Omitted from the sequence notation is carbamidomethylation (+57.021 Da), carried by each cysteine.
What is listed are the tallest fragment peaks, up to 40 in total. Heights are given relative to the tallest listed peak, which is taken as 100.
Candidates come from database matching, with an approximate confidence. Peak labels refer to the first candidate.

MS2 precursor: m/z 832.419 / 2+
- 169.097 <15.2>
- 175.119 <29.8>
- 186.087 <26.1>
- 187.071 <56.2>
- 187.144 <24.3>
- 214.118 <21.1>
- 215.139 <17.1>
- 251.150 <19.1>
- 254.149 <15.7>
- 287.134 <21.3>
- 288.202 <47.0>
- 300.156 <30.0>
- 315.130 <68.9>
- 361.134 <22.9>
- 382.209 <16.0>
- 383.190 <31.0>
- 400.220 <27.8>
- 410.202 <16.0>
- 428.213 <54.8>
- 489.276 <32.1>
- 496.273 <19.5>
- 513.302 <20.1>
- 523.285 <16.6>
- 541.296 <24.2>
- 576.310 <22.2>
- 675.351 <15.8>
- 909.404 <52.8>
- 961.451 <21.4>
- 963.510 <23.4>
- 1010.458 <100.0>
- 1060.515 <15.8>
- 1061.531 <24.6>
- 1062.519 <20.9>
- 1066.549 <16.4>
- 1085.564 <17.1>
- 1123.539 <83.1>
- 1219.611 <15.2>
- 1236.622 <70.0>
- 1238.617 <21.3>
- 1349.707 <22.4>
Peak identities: 186.087 (b3), 187.071 (int GE), 187.144 (int LT-CO), 215.139 (int LT), 287.134 (a4), 300.156 (int GEI), 315.130 (b4), 400.220 (a5), 410.202 (b5-H2O), 428.213 (b5), 513.302 (a6), 523.285 (b6-H2O), 541.296 (b6), 576.310 (y5), 675.351 (y12++), 909.404 (y8), 1010.458 (y9), 1123.539 (y10), 1236.622 (y11), 1349.707 (y12)
Interpretation: GAGEILLTSMDRDGTK (very likely, 90%)
PTMs: none
Formula: C68H118N20O26S
Monoisotopic mass: 1662.8247 Da
Cleavages seen: 7 of 15
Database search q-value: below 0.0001
Protein: Imidazole glycerol phosphate synthase subunit HisF (hisF, Q5LU99)
Residues: 165-180
Neutral mass: 1662.823 Da

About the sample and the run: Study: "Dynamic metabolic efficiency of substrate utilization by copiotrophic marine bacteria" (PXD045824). Organisms in this study: Alteromonas macleodii and Ruegeria pomeroyi DSS-3. Sample details: strain: DSS-3; material: cells; medium: acetate. Proteins were digested with trypsin. Instrument of acquisition: Orbitrap Fusion.